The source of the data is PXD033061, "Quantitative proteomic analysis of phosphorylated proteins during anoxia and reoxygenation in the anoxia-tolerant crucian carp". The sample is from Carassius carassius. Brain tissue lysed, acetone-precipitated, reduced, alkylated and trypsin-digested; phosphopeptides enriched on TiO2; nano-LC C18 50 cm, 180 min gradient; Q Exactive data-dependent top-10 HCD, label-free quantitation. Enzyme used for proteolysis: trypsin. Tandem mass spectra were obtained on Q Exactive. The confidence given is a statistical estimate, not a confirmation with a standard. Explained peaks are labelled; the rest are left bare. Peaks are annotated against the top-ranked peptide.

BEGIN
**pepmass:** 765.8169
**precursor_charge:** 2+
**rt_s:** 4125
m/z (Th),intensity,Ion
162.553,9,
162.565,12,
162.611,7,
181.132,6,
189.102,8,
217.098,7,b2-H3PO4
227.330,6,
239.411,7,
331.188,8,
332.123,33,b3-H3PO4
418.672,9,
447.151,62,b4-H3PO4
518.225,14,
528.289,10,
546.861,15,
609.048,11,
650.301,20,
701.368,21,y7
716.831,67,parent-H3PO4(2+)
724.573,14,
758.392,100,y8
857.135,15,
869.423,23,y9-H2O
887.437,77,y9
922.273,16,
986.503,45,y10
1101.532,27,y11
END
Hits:
1. S[Phospho]FDDVEGGFGHGVK (90%)
Elemental formula: C64H92N17O25P
Precursor mass error: +0.3 ppm
Explained intensity: 71%
Cleavages seen: 5 of 13
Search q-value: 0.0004
Source protein: GRB10-interacting GYF protein 2 isoform X1 (LOC113113645, A0A6P6QQZ3)
Location: 140-153
Order not shown by the fragments: S1-D3, G8-K14